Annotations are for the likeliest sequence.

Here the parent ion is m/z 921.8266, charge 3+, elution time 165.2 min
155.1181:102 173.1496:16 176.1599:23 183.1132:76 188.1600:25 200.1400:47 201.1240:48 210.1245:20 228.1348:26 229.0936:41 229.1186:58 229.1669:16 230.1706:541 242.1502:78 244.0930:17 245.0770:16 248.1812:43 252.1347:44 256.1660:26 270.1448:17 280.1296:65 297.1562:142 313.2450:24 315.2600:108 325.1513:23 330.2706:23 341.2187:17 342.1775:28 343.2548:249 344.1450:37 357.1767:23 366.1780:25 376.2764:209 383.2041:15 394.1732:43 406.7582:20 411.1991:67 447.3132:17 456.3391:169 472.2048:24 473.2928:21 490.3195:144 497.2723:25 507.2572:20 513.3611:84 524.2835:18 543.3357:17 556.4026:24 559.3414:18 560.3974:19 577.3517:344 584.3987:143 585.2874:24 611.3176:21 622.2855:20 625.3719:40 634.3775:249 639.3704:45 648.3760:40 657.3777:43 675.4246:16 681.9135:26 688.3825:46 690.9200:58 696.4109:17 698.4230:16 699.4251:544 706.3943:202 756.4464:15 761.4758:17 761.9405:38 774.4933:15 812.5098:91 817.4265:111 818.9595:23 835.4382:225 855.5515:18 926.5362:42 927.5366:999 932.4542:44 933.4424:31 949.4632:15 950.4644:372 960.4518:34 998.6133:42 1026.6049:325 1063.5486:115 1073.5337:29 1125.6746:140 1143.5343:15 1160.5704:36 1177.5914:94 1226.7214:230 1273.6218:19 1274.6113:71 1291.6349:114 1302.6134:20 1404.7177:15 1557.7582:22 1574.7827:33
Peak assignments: [(376.28, "y1"), (490.32, "y2"), (577.35, "y3"), (706.39, "y4"), (835.44, "y5"), (950.46, "y6"), (1063.55, "y7"), (1177.59, "y8"), (1291.63, "y9"), (1404.72, "y10"), (343.25, "b1"), (456.34, "b2"), (513.36, "b3"), (584.40, "b4"), (699.43, "b5"), (812.51, "b6"), (927.54, "b7"), (1026.60, "b8"), (1125.67, "b9"), (473.29, "y2-NH3"), (559.34, "y3-H2O"), (688.38, "y4-H2O"), (817.43, "y5-H2O"), (932.45, "y6-H2O"), (933.44, "y6-NH3"), (1160.57, "y8-NH3"), (1273.62, "y9-H2O"), (1274.61, "y9-NH3"), (1574.78, "y12-CH4SO"), (315.26, "a1"), (556.40, "a4"), (998.61, "a8"), (183.11, "internal-SL-H2O"), (200.14, "internal-LN-CO"), (201.12, "internal-SL"), (228.13, "internal-LN"), (229.09, "internal-NN"), (229.12, "internal-DL"), (242.15, "internal-LGA"), (244.09, "internal-GAD"), (245.08, "internal-DE"), (342.18, "internal-LNN"), (344.15, "internal-DLD"), (357.18, "internal-LGAD"), (472.20, "internal-NLDE"), (230.17, "whole tag")]
Top candidate: [+229.1629]-ILGADLDVVM[+15.9949]SLNNLDEESNK[+229.1629] (90%)
Molecular formula: C112[13C]8H201N27[15N]2O42S | Calculated mass: 2762.4414 Da | Source protein: NADPH--cytochrome P450 reductase (POR, P16435) | Protein's organism: Homo sapiens | Precursor neutral mass: 2762.458 Da

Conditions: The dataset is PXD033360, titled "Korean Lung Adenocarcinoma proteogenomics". Biological source: Homo sapiens. Cryo-pulverized tissue lysed in 8 M urea, reduced, alkylated, LysC/trypsin digested, TMT 10-plex labelled, high-pH reversed-phase fractionated (24 fractions), nanoLC C18 50 cm, 180 min gradient, Q Exactive DDA HCD. Sample conditions: material: lung tissue; clinical group: never-smoker lung adenocarcinoma without EGFR or ALK alteration; extract: tryptic peptides, high-pH reversed-phase fraction, global proteome; fraction: 21. Enzyme used for proteolysis: trypsin. Peptides were fragmented with HCD and the spectra were recorded on Q Exactive.